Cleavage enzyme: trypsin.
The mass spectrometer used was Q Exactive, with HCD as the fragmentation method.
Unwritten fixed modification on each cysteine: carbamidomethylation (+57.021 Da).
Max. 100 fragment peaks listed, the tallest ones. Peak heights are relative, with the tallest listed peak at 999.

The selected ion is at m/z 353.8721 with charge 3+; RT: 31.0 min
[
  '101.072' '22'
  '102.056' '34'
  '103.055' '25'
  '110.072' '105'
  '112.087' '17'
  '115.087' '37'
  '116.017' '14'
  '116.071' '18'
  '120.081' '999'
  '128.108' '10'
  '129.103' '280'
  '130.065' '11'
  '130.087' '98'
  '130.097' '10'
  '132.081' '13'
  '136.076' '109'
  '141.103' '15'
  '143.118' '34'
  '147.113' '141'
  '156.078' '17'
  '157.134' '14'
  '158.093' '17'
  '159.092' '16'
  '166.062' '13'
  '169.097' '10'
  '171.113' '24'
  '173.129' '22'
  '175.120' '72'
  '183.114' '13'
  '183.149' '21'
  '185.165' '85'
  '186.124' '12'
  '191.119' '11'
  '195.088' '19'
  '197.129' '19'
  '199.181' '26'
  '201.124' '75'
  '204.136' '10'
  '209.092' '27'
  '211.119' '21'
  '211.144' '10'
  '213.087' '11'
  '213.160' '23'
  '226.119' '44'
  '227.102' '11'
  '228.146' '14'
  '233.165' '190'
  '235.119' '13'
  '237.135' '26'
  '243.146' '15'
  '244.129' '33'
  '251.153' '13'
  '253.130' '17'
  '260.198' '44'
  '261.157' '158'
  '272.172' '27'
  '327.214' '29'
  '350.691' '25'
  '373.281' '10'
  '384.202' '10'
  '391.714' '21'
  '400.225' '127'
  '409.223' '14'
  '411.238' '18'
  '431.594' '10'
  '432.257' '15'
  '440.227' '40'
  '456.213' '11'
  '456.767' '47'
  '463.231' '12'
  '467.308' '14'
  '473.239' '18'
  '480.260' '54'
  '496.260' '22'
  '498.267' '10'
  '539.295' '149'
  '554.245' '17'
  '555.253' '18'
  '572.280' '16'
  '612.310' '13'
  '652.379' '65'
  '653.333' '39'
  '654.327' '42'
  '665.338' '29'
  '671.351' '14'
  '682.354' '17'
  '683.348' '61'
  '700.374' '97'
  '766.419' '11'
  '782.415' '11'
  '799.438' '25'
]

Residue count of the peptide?
9 amino acid residues.

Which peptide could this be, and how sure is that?
FLVARPDNK
Confidence in the match: very strong

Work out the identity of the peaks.
147.11 [y1], 473.24 [y4], 700.37 [y6], 350.69 [y6^2], 456.77 [y8^2], 261.16 [b2], 799.44 [b7], 400.23 [b7^2], 129.10 [y1-18], 130.09 [y1-17], 244.13 [y2-17], 456.21 [y4-17], 612.31 [y5-17], 682.35 [y6-18], 683.35 [y6-17], 243.15 [b2-18], 782.42 [b7-17], 391.71 [b7-17^2], 233.17 [a2], 143.12 [internal-VA-28], 171.11 [internal-VA], 185.17 [internal-LV-28], 213.09 [internal-PD], 213.16 [internal-LV], 228.15 [internal-AR], 327.21 [internal-VAR], 440.23 [internal-ARPD], 112.09 [immonium R-17], 120.08 [immonium F]